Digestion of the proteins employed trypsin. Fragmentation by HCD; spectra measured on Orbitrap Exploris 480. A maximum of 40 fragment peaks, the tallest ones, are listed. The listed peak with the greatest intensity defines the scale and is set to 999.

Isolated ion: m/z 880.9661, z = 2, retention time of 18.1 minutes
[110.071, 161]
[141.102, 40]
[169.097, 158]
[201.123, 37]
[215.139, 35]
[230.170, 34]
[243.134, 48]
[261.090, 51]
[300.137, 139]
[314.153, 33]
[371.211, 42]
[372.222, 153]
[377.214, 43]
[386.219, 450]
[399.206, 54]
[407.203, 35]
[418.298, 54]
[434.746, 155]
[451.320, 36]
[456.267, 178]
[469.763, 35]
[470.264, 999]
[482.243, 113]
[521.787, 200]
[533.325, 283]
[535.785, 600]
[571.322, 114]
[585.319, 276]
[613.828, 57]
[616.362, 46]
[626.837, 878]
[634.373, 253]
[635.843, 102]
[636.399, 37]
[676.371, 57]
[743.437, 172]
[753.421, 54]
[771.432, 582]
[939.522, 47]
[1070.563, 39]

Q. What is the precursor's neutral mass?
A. A neutral mass of 1759.918 Da follows from (m/z − 1.00728) × 2.

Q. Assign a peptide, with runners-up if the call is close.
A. [TMTpro]-LDTHPAMVTVLEM, almost certain

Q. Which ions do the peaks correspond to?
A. 110.071: Imm-H | 141.102: internal PA-CO | 169.097: internal PA | 201.123: internal VT | 215.139: internal LE-CO | 243.134: internal LE | 261.090: y2-H2O | 300.137: internal PAM | 399.206: internal PAMV | 407.203: internal THPA | 418.298: b1 | 470.264: b6++ | 533.325: b2 | 535.785: b7++ | 585.319: b8++ | 616.362: b3-H2O | 626.837: b9-H2O++ | 634.373: b3 | 635.843: b9++ | 676.371: b10-H2O++ | 743.437: a4 | 753.421: b4-H2O | 771.432: b4 | 939.522: b6 | 1070.563: b7

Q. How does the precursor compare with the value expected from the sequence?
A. Calc. m/z 880.9659, error +0.2 ppm.

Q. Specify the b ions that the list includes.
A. b1, b2, b3, b4, b6, b7, b8 and b9.